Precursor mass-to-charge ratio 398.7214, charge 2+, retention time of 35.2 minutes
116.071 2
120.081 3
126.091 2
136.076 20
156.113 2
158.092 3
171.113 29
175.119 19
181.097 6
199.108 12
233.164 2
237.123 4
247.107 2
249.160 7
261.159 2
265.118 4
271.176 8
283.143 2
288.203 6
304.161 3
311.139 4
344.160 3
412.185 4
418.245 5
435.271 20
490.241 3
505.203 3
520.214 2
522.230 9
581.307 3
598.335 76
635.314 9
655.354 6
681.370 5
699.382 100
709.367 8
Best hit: PTYFLR (0.99)
PTMs: none
Elemental formula: C39H57N9O9
Precursor error: +0.4 ppm
Matched intensity: 86%
Backbone bonds with an ion: 5 of 5
Residues the ladder does not order: none
Peaks accounted for: immonium F (120.081), immonium Y (136.076), y1-NH3+ (158.092), a2+ (171.113), y1+ (175.119), b2-H2O+ (181.097), b2+ (199.108), int. FL-CO (233.164), int. TY-CO (237.123), int. TY-H2O (247.107), int. FL (261.159), int. TY (265.118), y2-NH3+ (271.176), int. YF-CO (283.143), y2+ (288.203), int. YF (311.139), b3-H2O+ (344.160), int. TYF (412.185), y3-NH3+ (418.245), y3+ (435.271), y4-NH3+ (581.307), y4+ (598.335), y5-H2O+ (681.370), y5+ (699.382)

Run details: Sample organism: Homo sapiens. Fragmentation was done with HCD.